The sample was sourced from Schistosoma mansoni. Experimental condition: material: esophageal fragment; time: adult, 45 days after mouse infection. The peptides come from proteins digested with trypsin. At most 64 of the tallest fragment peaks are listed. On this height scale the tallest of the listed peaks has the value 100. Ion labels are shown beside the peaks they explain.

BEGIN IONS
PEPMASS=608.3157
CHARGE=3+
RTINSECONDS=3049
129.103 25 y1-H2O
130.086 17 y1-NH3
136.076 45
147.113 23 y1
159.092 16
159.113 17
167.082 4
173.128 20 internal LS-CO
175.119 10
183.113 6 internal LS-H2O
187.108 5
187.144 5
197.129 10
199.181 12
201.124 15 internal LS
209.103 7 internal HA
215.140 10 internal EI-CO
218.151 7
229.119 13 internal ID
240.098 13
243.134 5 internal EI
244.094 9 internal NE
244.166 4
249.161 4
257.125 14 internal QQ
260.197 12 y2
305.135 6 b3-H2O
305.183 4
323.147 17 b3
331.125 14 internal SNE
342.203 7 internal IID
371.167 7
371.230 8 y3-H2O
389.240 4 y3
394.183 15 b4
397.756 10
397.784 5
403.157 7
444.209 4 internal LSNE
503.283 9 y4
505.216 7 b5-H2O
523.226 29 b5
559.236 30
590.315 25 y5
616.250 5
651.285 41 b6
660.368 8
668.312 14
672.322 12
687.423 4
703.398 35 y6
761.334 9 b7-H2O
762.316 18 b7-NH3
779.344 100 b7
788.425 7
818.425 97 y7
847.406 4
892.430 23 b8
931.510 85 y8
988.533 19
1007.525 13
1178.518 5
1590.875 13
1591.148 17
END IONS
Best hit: ANHAEQQIIDLSNEIK
Confidence: 99%
Next best: none close
Modified residues: none
Elemental formula: C77H127N23O28
Monoisotopic mass: 1821.9221 Da
Explained intensity: 68%
Bond coverage: 13 of 15
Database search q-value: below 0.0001
Neutral mass: 1821.925 Da
Order taken from the database: A1-H3